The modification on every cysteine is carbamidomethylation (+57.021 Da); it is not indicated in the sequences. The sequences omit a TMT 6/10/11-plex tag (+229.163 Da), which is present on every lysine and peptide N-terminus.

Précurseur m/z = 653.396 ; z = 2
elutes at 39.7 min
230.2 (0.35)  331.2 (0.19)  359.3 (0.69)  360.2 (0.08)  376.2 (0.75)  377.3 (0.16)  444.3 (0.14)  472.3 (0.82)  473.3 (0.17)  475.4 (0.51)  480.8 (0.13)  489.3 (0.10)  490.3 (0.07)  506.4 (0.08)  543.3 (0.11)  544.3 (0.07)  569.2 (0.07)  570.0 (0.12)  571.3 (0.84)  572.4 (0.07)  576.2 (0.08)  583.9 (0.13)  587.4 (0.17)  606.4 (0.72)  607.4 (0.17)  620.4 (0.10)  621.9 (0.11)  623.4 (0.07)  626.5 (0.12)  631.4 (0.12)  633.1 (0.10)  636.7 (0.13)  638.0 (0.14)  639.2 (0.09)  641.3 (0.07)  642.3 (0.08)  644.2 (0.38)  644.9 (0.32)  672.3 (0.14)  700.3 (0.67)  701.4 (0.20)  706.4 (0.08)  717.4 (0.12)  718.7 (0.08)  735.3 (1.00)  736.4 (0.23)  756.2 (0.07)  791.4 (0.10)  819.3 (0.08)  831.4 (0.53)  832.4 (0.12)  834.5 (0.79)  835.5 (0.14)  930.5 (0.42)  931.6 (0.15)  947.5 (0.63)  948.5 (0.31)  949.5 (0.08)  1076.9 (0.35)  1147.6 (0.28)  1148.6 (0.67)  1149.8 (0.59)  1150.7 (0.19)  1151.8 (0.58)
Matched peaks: 376.2 (y1+ +K), 475.4 (y2+ +V), 606.4 (y3+ +M), 735.3 (y4+ +E), 834.5 (y5+ +V), 947.5 (y6+ +L), 359.3 (b1+ +E), 472.3 (b2+ +L), 571.3 (b3+ +V), 700.3 (b4+ +E), 831.4 (b5+ +M), 930.5 (b6+ +V), 717.4 (y4-H2O+), 331.2 (a1+), 444.3 (a2+), 543.3 (a3+), 644.2 (precursor-H2O++), 360.2 (b1+ iso1), 377.3 (y1+ iso1), 473.3 (b2+ iso1), 572.4 (b3+ iso1), 607.4 (y3+ iso1), 701.4 (b4+ iso1), 736.4 (y4+ iso1), 832.4 (b5+ iso1), 835.5 (y5+ iso1), 931.6 (b6+ iso1), 948.5 (y6+ iso1)
Matches:
#1 ELVEMVK: 0.99
PTMs: only the fixed ones; Formula: C53[13C]8H106N10[15N]2O16S; Calculated monoisotopic mass: 1304.7780 Da; Protein match: DnaJ homolog subfamily C member 2 (DNAJC2, Q99543); Organism: Homo sapiens; Order not fixed by the main ion series: none

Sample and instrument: The sample is from Homo sapiens. Recorded for this sample: material: cells (streptavidin-enriched proximity-labeled proteins); genotype: doxycycline-inducible AT1R-APEX overexpression; extract: biotin-streptavidin enrichment; method: TMT multiplexed labeling, Orbitrap. The proteins underwent trypsin digestion. Fragmentation = CID. Fragment m/z values are accurate only to about 0.5.